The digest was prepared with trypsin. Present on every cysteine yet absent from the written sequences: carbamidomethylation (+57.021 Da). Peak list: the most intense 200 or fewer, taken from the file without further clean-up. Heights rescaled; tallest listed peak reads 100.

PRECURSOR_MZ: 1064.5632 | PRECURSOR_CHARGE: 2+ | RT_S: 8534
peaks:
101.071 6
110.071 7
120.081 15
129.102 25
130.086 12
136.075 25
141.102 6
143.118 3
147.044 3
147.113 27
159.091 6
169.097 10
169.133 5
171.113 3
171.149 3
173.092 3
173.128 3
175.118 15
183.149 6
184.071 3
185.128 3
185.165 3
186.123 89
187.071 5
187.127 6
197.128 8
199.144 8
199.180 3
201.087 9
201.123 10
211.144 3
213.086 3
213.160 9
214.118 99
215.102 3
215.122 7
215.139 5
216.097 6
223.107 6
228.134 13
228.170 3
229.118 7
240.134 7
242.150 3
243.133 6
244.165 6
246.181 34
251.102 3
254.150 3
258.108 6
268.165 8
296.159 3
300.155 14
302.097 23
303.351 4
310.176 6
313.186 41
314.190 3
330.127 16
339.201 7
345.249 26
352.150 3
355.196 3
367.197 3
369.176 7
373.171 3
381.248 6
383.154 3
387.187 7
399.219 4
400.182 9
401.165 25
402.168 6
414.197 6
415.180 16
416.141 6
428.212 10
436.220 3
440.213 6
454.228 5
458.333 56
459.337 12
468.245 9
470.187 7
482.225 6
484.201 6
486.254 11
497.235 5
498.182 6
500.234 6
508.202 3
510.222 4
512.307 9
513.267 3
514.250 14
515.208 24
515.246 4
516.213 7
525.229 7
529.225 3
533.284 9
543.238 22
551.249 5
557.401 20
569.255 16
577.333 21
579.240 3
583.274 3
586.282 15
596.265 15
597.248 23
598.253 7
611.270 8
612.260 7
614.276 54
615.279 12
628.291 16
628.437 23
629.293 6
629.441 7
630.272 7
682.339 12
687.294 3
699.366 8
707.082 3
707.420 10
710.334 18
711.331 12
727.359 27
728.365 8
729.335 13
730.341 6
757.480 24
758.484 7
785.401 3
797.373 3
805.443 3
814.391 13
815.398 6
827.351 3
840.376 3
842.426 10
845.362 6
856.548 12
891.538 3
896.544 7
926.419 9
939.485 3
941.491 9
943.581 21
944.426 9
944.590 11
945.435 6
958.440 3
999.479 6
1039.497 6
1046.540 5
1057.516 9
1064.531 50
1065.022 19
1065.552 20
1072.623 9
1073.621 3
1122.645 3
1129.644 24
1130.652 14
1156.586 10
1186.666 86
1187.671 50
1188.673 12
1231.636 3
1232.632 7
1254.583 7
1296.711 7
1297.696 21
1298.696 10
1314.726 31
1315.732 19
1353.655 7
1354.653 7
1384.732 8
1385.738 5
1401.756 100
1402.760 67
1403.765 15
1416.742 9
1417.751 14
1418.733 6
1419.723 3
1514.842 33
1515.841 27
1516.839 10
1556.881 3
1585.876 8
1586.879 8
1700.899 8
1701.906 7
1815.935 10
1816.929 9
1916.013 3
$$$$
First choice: NVVDDALSQGGESIDAVLVVK
Reliability: 0.99
Modifications: none | Precursor error: +2.8 ppm | Matched intensity: 64% | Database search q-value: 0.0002 | Stretches of unproven order: N1-V2, I14-D15
Matched peaks: 101.071 imm. Q, 129.102 y1-H2O, 130.086 y1-NH3, 143.118 AV-CO internal, 147.113 y1, 171.113 AV internal, 171.149 VV-CO internal, 173.128 LS-CO internal, 185.128 AL internal, 185.165 VL-CO internal, 186.123 a2, 187.071 DA internal, 187.127 a2 isotope, 199.144 VV internal, 201.123 LS internal, 213.160 VL internal, 214.118 b2, 215.102 VD internal, 215.122 b2 isotope, 216.097 SQ internal, 228.170 y2-H2O, 229.118 ID internal, 246.181 y2, 296.159 b3-NH3, 300.155 DAL internal, 302.097 DDA internal, 313.186 b3, 314.190 b3 isotope, 330.127 VDD internal, 345.249 y3, 387.187 DALS internal, 401.165 VDDA internal, 402.168 VDDA internal isotope, 415.180 DDAL internal, 428.212 b4, 458.333 y4, 459.337 y4 isotope, 515.246 a5, 525.229 b5-H2O, 543.238 b5, 557.401 y5, 586.282 a6, 596.265 b6-H2O, 597.248 b6-NH3, 598.253 b6-NH3 isotope, 614.276 b6, 615.279 b6 isotope, 628.437 y6, 629.441 y6 isotope, 699.366 a7, 710.334 b7-NH3, 727.359 b7, 728.365 b7 isotope, 797.373 b8-NH3, 814.391 b8, 815.398 b8 isotope, 856.548 y8, 943.581 y9, 944.590 y9 isotope, 999.479 b10, 1072.623 y10, 1073.621 y10 isotope, 1129.644 y11, 1130.652 y11 isotope, 1186.666 y12, 1187.671 y12 isotope, 1188.673 y12 2nd isotope, 1296.711 y13-H2O, 1297.696 y13-NH3, 1298.696 y13-NH3 isotope, 1314.726 y13, 1315.732 y13 isotope, 1384.732 y14-NH3, 1385.738 y14-NH3 isotope, 1401.756 y14, 1402.760 y14 isotope, 1403.765 y14 2nd isotope, 1514.842 y15, 1515.841 y15 isotope, 1516.839 y15 2nd isotope, 1585.876 y16, 1586.879 y16 isotope, 1700.899 y17, 1701.906 y17 isotope, 1815.935 y18, 1816.929 y18 isotope